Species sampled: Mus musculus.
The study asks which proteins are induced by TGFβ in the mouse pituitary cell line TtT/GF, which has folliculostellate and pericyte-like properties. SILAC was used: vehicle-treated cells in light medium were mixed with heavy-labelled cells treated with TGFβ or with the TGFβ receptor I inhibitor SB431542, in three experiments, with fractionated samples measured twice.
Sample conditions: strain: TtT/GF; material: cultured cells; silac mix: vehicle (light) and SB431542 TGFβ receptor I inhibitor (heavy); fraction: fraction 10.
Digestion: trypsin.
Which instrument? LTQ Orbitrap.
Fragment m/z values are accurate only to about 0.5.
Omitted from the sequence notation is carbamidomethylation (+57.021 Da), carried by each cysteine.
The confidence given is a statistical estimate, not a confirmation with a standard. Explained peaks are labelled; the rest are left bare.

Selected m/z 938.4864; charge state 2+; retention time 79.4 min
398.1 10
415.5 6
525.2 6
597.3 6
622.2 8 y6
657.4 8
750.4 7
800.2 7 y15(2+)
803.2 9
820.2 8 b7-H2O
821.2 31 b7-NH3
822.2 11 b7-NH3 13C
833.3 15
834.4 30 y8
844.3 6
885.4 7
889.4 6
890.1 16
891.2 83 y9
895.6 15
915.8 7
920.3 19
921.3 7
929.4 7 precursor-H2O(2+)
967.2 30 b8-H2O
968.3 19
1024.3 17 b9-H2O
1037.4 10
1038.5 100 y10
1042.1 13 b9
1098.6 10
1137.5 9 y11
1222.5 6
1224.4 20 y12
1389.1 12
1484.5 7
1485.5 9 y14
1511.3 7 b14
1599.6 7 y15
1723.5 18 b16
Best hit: LYNTCSVFGPDGSLLVK[Label:13C(6)]
Reliability: 99%
Competing matches: -
PTMs: a heavy SILAC label on K17
Elemental formula: C78[13C]6H132N20O26S
Explained intensity: 66%
Backbone bonds with an ion: 10 of 16
Neutral mass: 1874.958 Da